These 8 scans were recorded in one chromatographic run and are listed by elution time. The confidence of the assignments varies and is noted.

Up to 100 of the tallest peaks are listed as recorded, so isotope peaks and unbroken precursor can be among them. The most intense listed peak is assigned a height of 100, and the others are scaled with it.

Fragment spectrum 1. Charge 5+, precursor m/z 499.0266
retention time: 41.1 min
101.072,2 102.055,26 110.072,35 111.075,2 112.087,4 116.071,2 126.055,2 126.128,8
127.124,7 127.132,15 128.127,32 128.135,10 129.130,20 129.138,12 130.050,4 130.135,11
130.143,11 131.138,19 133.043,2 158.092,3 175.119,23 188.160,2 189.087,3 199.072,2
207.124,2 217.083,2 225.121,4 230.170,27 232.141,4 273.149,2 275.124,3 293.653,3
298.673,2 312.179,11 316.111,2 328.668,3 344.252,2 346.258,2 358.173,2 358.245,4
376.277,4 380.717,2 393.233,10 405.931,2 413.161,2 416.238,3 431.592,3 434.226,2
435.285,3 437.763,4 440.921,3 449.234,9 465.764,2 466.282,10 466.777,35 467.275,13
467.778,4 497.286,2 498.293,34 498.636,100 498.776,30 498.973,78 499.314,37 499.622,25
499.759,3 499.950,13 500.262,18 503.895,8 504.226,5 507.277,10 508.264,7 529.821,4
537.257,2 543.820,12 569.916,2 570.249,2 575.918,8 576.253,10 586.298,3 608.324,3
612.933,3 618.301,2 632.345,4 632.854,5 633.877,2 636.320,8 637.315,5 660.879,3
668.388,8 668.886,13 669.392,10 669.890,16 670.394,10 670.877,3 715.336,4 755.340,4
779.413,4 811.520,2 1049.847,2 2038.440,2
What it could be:
1. [TMT6plex]-YNEESEGERGHEEEHHHR isolated at M+1 - 99%
Monoisotopic mass: 2489.0907 Da; Matched intensity: 38%; Bonds covered: 10 of 17; Residues whose order the peaks leave open: S5-E6, G7-E13
Assignments: 102.055 immonium E, 110.072 immonium H, 111.075 immonium H+i, 112.087 immonium R-NH3, 126.128 reporter, 127.124 reporter, 127.132 reporter, 128.127 reporter, 128.135 reporter, 129.130 reporter, 129.138 reporter, 130.135 reporter, 130.143 reporter, 131.138 reporter, 158.092 y1-NH3, 175.119 y1, 225.121 y3^2, 230.170 cleaved tag, 293.653 y4^2, 312.179 y2, 358.173 y5^2, 393.233 b1, 449.234 y3, 503.895 y12^3, 504.226 y12^3+i, 507.277 b2, 575.918 y14^3, 576.253 y14^3+i, 586.298 y4, 608.324 a3, 618.301 b3-H2O, 636.320 b3, 715.336 y5, 755.340 y12^2

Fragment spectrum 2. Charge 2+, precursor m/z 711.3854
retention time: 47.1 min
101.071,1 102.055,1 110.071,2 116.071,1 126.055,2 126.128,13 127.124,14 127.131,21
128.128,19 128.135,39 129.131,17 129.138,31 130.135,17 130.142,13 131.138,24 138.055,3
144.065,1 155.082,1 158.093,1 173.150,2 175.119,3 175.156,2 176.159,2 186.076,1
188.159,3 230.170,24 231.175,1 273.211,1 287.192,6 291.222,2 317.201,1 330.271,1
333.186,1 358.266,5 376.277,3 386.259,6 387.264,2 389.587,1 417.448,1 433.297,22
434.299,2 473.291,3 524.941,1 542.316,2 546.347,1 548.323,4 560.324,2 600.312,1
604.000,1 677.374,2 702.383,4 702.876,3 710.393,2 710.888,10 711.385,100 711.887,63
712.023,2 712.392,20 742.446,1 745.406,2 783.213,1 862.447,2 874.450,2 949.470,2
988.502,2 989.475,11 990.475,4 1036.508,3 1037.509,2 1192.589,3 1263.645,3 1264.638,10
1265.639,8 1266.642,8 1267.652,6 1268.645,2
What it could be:
1. [TMT6plex]-GVSSGQEN[Deamidated]GK[TMT6plex] - 99%
Monoisotopic mass: 1420.7564 Da; Precursor mass error: -0.1 ppm; Matched intensity: 84%; Bonds covered: 8 of 9; Residues whose order the peaks leave open: G5-Q6
Assignments: 101.071 immonium Q, 102.055 immonium E, 126.128 reporter, 127.124 reporter, 127.131 reporter, 128.128 reporter, 128.135 reporter, 129.131 reporter, 129.138 reporter, 130.135 reporter, 130.142 reporter, 131.138 reporter, 230.170 cleaved tag, 231.175 cleaved tag+i, 287.192 b1, 358.266 a2, 376.277 y1, 386.259 b2, 387.264 b2+i, 433.297 y2, 434.299 y2+i, 473.291 b3, 542.316 b4-H2O, 548.323 y3, 560.324 b4, 677.374 y4, 702.383 precursor-H2O^2, 702.876 precursor-NH3^2, 711.385 precursor^2, 711.887 precursor^2+i, 712.392 precursor^2+2i, 745.406 b6, 862.447 y6, 874.450 b7, 949.470 y7, 989.475 b8, 990.475 b8+i, 1036.508 y8, 1037.509 y8+i

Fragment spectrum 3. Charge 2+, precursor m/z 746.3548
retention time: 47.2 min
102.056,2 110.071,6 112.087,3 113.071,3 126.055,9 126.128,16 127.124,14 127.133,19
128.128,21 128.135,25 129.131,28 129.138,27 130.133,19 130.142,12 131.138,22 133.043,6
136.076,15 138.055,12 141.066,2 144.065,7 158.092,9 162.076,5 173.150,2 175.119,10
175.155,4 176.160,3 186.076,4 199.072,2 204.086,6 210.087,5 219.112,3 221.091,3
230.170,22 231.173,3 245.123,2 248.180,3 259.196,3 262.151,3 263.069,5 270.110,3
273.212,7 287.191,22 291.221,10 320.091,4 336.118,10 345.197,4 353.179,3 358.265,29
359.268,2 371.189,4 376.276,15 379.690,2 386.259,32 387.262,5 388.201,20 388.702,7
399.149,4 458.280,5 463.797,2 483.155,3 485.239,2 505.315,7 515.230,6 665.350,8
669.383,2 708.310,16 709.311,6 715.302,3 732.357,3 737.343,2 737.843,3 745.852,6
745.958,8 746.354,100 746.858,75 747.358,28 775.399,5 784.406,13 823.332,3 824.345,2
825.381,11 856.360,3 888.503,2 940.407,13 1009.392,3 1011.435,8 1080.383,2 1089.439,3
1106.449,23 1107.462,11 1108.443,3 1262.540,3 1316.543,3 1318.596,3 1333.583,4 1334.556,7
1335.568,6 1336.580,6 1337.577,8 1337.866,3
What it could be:
1. [TMT6plex]-GVPGEDQGC[Carbamidomethyl]TSR - 99%
Monoisotopic mass: 1490.6986 Da; Precursor mass error: -2.4 ppm; Matched intensity: 66%; Bonds covered: 7 of 11; Residues whose order the peaks leave open: G4-E5, Q7-T10
Assignments: 102.056 immonium E, 112.087 immonium R-NH3, 126.128 reporter, 127.124 reporter, 127.133 reporter, 128.128 reporter, 128.135 reporter, 129.131 reporter, 129.138 reporter, 130.133 reporter, 130.142 reporter, 131.138 reporter, 133.043 immonium C(cam), 158.092 y1-NH3, 175.119 y1, 230.170 cleaved tag, 231.173 cleaved tag+i, 245.123 y2-NH3, 259.196 a1, 262.151 y2, 287.191 b1, 358.265 a2, 359.268 a2+i, 386.259 b2, 387.262 b2+i, 399.149 int(PGED), 669.383 b5, 708.310 y6, 709.311 y6+i, 737.343 precursor-H2O^2, 737.843 precursor-NH3^2, 746.354 precursor^2, 746.858 precursor^2+i, 747.358 precursor^2+2i, 784.406 b6, 823.332 y7, 1009.392 y9, 1089.439 y10-NH3, 1106.449 y10, 1107.462 y10+i

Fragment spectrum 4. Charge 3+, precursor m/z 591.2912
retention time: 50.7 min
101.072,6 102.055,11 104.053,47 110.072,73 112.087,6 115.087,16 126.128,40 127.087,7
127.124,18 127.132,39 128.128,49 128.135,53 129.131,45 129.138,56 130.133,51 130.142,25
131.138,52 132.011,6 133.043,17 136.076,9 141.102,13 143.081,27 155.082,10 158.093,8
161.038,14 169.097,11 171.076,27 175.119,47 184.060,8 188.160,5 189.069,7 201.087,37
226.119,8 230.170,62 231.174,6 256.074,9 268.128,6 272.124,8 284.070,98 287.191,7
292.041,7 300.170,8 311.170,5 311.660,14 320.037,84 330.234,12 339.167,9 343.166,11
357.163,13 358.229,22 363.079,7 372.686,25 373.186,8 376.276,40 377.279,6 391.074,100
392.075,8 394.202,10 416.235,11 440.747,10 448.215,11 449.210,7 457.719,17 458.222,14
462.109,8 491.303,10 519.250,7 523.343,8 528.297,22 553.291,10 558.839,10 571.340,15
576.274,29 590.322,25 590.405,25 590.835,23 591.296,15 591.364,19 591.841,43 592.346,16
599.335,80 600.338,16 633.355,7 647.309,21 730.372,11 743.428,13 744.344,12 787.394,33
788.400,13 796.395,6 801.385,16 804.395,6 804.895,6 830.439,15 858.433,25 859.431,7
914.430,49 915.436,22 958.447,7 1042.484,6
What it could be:
1. [TMT6plex]-GAP[Oxidation]GAMGAP[Oxidation]GPAGATGDR - 75%
2. none of these - 25%
Assignments: 104.053 immonium M, 112.087 immonium R-NH3, 126.128 reporter, 127.124 reporter, 127.132 reporter, 128.128 reporter, 128.135 reporter, 129.131 reporter, 129.138 reporter, 130.133 reporter, 130.142 reporter, 131.138 reporter, 158.093 y1-NH3, 175.119 y1, 226.119 int(GPA), 230.170 cleaved tag, 231.174 cleaved tag+i, 268.128 int(P[Oxidation]GP), 287.191 b1, 330.234 a2, 339.167 int(AP[Oxidation]GP), 358.229 b2, 372.686 y8^2, 373.186 y8^2+i, 448.215 y4, 449.210 y10-NH3^2, 457.719 y10^2, 458.222 y10^2+i, 519.250 y5, 528.297 b4, 571.340 a5, 576.274 y6, 599.335 b5, 600.338 b5+i, 647.309 y7, 730.372 b6, 787.394 b7, 788.400 b7+i, 801.385 y9, 830.439 a8, 858.433 b8, 859.431 b8+i, 914.430 y10, 915.436 y10+i, 1042.484 y12

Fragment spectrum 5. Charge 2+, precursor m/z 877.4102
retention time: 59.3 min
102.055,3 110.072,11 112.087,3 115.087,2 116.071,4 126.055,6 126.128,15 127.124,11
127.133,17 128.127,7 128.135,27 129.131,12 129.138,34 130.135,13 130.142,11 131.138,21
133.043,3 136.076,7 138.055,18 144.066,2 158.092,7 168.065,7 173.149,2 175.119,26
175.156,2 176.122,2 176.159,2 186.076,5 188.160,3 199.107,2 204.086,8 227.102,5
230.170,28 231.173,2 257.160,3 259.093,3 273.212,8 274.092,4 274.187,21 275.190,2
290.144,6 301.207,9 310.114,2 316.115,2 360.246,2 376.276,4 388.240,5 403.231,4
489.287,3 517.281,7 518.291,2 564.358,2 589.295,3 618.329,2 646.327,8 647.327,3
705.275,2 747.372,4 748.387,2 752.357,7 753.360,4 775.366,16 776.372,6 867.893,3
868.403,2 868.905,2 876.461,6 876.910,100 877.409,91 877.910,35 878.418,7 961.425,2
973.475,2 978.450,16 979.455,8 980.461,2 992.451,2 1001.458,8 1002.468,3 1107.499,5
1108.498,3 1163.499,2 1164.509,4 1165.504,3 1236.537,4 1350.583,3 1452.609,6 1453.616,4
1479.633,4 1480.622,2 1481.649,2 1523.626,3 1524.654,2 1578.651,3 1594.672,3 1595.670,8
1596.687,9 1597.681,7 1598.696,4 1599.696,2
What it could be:
1. [TMT6plex]-ASEEEPEYGEEVR isolated at M+1 - 99%
Monoisotopic mass: 1751.8053 Da; Matched intensity: 80%; Bonds covered: 10 of 12; Residues whose order the peaks leave open: P6-E7, G9-E10
Assignments: 102.055 immonium E, 112.087 immonium R-NH3, 126.128 reporter, 127.124 reporter, 127.133 reporter, 128.127 reporter, 128.135 reporter, 129.131 reporter, 129.138 reporter, 130.135 reporter, 130.142 reporter, 131.138 reporter, 136.076 immonium Y, 158.092 y1-NH3, 175.119 y1, 176.122 y1+i, 199.107 int(EP-CO), 227.102 int(EP), 230.170 cleaved tag, 231.173 cleaved tag+i, 257.160 y2-NH3, 259.093 int(EE), 273.212 a1, 274.187 y2, 275.190 y2+i, 301.207 b1, 316.115 int(GEE), 360.246 a2, 388.240 b2, 403.231 y3, 489.287 a3, 517.281 b3, 589.295 y5, 618.329 a4, 646.327 b4, 647.327 b4+i, 705.275 int(PEYGEE), 747.372 a5, 752.357 y6, 753.360 y6+i, 775.366 b5, 776.372 b5+i, 876.910 precursor^2, 877.409 precursor^2+i, 877.910 precursor^2+2i, 878.418 precursor^2+3i, 961.425 y8-NH3, 978.450 y8, 979.455 y8+i, 980.461 y8+2i, 1001.458 b7, 1002.468 b7+i, 1107.499 y9, 1108.498 y9+i, 1236.537 y10, 1350.583 b10, 1452.609 y12, 1453.616 y12+i, 1479.633 b11

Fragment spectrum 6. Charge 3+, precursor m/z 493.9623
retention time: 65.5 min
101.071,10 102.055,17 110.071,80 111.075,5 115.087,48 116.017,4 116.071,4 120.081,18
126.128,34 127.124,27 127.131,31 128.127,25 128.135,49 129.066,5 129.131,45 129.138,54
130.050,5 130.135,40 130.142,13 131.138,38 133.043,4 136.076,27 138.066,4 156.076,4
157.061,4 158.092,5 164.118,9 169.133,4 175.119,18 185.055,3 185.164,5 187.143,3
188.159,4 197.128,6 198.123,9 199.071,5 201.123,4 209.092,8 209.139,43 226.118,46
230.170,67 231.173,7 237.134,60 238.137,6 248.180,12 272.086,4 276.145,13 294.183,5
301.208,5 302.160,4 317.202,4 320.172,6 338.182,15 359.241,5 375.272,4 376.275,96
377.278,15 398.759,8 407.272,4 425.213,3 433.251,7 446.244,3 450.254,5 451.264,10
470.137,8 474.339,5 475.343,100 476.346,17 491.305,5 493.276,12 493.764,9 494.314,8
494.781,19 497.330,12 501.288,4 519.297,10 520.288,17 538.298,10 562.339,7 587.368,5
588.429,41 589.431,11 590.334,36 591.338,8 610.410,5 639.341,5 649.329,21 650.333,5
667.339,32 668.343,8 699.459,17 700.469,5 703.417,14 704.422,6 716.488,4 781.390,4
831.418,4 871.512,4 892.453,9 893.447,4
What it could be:
1. HVTLSEPQIVK[TMT6plex] - 99%
Monoisotopic mass: 1478.8660 Da; Precursor mass error: -0.6 ppm; Matched intensity: 72%; Bonds covered: 9 of 10; Residues whose order the peaks leave open: H1-V2
Assignments: 101.071 immonium Q, 102.055 immonium E, 110.071 immonium H, 111.075 immonium H+i, 126.128 reporter, 127.124 reporter, 127.131 reporter, 128.127 reporter, 128.135 reporter, 129.131 reporter, 129.138 reporter, 130.135 reporter, 130.142 reporter, 131.138 reporter, 198.123 int(PQ-CO), 201.123 int(VT), 209.139 a2, 226.118 int(PQ), 230.170 cleaved tag, 231.173 cleaved tag+i, 237.134 b2, 238.137 b2+i, 320.172 b3-H2O, 338.182 b3, 376.275 y1, 377.278 y1+i, 398.759 y5-NH3^2, 407.272 y5^2, 433.251 b4-H2O, 451.264 b4, 475.343 y2, 476.346 y2+i, 520.288 b5-H2O, 538.298 b5, 588.429 y3, 589.431 y3+i, 639.341 a6, 649.329 b6-H2O, 650.333 b6-H2O+i, 667.339 b6, 668.343 b6+i, 699.459 y4-NH3, 716.488 y4, 892.453 b8

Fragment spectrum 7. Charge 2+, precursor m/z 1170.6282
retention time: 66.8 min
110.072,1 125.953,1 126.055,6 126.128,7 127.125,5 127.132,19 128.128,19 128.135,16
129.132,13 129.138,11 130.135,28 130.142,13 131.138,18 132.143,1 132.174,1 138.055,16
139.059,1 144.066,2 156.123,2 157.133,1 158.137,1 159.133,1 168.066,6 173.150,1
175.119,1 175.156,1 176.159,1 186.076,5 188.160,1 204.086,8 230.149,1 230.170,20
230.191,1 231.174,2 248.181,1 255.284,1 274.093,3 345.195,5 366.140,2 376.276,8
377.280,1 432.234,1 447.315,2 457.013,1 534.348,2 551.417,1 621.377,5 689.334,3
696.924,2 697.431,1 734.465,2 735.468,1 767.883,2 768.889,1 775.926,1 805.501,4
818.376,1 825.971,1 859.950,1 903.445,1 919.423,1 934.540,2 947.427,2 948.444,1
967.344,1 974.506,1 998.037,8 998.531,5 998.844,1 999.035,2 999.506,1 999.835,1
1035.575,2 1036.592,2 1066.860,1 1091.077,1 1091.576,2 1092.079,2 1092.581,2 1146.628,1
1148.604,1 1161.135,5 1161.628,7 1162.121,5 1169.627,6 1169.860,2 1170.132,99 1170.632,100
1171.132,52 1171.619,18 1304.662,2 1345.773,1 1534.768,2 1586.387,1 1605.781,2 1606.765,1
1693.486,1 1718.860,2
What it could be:
1. [TMT6plex]-DSQEEEK[TMT6plex]TEALSSAK[TMT6plex] isolated at M+1 - 99%
Monoisotopic mass: 2338.2472 Da; Matched intensity: 81%; Bonds covered: 13 of 14; Residues whose order the peaks leave open: Q3-E4
Assignments: 126.128 reporter, 127.125 reporter, 127.132 reporter, 128.128 reporter, 128.135 reporter, 129.132 reporter, 129.138 reporter, 130.135 reporter, 130.142 reporter, 131.138 reporter, 132.143 reporter+i, 230.170 cleaved tag, 231.174 cleaved tag+i, 345.195 b1, 376.276 y1, 377.280 y1+i, 432.234 b2, 447.315 y2, 534.348 y3, 621.377 y4, 689.334 b4, 696.924 y9^2, 697.431 y9^2+i, 734.465 y5, 735.468 y5+i, 767.883 b9^2, 805.501 y6, 818.376 b5, 825.971 y11^2, 859.950 b11^2, 903.445 b12^2, 919.423 a6, 934.540 y7, 947.427 b6, 998.037 y14^2, 998.531 y14^2+i, 999.035 y14^2+2i, 1035.575 y8, 1161.135 precursor-H2O^2, 1161.628 precursor-H2O^2+i, 1162.121 precursor-H2O^2+2i, 1170.132 precursor^2, 1170.632 precursor^2+i, 1171.132 precursor^2+2i, 1304.662 b7, 1534.768 b9, 1605.781 b10, 1718.860 b11

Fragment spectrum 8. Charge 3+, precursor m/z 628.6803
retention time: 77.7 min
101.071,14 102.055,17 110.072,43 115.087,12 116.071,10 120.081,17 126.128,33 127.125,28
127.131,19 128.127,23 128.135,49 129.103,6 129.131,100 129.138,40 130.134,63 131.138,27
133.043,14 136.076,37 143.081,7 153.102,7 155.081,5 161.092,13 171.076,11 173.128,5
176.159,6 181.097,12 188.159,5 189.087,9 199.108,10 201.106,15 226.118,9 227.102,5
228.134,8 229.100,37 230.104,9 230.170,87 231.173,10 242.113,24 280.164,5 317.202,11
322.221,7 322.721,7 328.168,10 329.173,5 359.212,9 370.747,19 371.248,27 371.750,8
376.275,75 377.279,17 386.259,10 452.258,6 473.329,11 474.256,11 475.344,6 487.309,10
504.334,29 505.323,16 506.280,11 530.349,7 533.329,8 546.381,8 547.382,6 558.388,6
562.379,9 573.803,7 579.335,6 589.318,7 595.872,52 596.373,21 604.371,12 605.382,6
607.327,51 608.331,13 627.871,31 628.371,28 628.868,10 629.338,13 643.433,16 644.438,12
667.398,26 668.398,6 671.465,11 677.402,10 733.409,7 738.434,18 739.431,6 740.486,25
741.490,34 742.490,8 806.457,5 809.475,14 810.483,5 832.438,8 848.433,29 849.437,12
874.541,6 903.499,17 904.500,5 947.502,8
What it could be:
1. [TMT6plex]-EFTP[Oxidation]QVQAAYQK[TMT6plex] - 75%
2. none of these - 25%
Assignments: 101.071 immonium Q, 102.055 immonium E, 120.081 immonium F, 126.128 reporter, 127.125 reporter, 127.131 reporter, 128.127 reporter, 128.135 reporter, 129.131 reporter, 129.138 reporter, 130.134 reporter, 131.138 reporter, 136.076 immonium Y, 230.170 cleaved tag, 231.173 cleaved tag+i, 359.212 b1, 376.275 y1, 377.279 y1+i, 487.309 y2-NH3, 504.334 y2, 506.280 b2, 579.335 a3, 589.318 b3-H2O, 607.327 b3, 608.331 b3+i, 667.398 y3, 668.398 y3+i, 738.434 y4, 739.431 y4+i, 809.475 y5, 810.483 y5+i, 848.433 b5, 849.437 b5+i, 947.502 b6

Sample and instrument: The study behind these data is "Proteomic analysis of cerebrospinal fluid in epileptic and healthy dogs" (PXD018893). Taxon: Canis lupus familiaris. Cerebrospinal fluid proteomes of healthy dogs, dogs with idiopathic epilepsy with or without antiepileptic medication, and dogs with seizures due to structural brain abnormalities were compared. Individual samples were TMT-labelled and multiplexed with a pooled internal standard. Conditions of this sample: material: cerebrospinal fluid. The proteins had been digested by trypsin. The instrument used was Q Exactive Plus.